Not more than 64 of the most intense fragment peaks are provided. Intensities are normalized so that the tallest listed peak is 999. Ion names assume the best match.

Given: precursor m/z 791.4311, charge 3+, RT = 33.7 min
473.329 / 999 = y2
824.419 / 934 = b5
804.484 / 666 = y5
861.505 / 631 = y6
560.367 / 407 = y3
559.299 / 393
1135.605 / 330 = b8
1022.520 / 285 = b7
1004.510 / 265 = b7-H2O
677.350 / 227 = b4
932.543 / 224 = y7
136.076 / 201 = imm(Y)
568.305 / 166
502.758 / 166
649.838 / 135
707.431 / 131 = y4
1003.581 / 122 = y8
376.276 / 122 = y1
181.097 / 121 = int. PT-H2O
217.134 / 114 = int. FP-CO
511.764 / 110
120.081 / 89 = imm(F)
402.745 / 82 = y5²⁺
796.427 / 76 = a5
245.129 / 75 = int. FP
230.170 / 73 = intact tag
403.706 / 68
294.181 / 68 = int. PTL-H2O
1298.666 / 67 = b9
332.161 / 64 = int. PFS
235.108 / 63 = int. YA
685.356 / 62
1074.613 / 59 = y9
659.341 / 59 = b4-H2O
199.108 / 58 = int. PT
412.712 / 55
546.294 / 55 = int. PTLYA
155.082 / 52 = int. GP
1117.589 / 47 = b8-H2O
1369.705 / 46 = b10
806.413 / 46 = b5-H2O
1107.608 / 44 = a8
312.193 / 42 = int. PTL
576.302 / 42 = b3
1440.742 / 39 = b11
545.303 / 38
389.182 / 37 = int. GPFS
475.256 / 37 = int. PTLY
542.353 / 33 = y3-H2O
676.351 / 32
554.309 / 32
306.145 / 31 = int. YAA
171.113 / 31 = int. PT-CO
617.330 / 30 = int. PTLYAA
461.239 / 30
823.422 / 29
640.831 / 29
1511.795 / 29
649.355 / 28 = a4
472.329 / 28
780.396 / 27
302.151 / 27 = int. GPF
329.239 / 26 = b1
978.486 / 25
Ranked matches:
* [TMT6plex]-VSC[Carbamidomethyl]TFPTLYAAAGPFSPK[TMT6plex] (confidence 0.99)
Chemical formula: C105[13C]8H172N22[15N]2O29S; Calculated monoisotopic mass: 2371.2652 Da; Mass error: +2.6 ppm; Explained intensity: 83%; Bonds covered: 15 of 17; Observed mass: 2371.271 Da

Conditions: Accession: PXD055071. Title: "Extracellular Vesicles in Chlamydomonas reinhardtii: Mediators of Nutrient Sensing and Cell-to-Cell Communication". Sample origin: Chlamydomonas reinhardtii. Recorded for this sample: material: extracellular vesicles from culture medium. The digesting enzyme was trypsin. Run on Orbitrap Fusion, fragmented with HCD.